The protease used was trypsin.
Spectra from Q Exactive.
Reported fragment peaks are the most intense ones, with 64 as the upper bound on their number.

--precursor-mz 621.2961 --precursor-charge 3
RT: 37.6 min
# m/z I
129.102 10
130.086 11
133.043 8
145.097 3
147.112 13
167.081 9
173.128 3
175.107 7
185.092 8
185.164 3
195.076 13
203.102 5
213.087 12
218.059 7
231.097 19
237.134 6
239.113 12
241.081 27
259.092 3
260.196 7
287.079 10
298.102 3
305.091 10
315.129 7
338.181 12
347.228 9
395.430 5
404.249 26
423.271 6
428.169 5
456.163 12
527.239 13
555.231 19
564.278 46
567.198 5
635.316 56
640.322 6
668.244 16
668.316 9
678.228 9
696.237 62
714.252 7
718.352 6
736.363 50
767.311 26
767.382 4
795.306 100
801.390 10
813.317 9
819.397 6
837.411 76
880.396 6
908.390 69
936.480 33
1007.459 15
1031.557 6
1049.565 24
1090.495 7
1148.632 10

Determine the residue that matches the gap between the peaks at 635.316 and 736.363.
Gap: 101.047 | Match: threonine (T) | Residue mass: 101.048

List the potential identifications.
EEGC(cam)THVIVTTAC(cam)GSLK (near certain)

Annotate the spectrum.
{"y1-18": 129.102, "y1-17": 130.086, "Imm-C(cam)": 133.043, "y1": 147.112, "TT-28 internal": 175.107, "TT-18 internal": 185.092, "TT internal": 203.102, "GC(cam) internal": 218.059, "a2": 231.097, "HV internal": 237.134, "TH internal": 239.113, "b2-18": 241.081, "b2": 259.092, "y2": 260.196, "C(cam)GS-18 internal": 287.079, "b3-18": 298.102, "C(cam)GS internal": 305.091, "THV internal": 338.181, "y3": 347.228, "y4": 404.249, "GC(cam)TH internal": 456.163, "y5": 564.278, "y6": 635.316, "b6-18": 696.237, "b6": 714.252, "y7-18": 718.352, "y7": 736.363, "b7-18": 795.306, "b7": 813.317, "y8-18": 819.397, "y8": 837.411, "b8-18": 908.390, "y9": 936.480, "b9-18": 1007.459, "y10-18": 1031.557, "y10": 1049.565, "y11": 1148.632}

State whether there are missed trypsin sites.
Zero.

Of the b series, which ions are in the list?
b2, b6 and b7.

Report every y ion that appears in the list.
y1, y2, y3, y4, y5, y6, y7, y8, y9, y10 and y11.

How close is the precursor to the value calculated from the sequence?
The computed m/z is 621.2976; the error is therefore -2.4 ppm.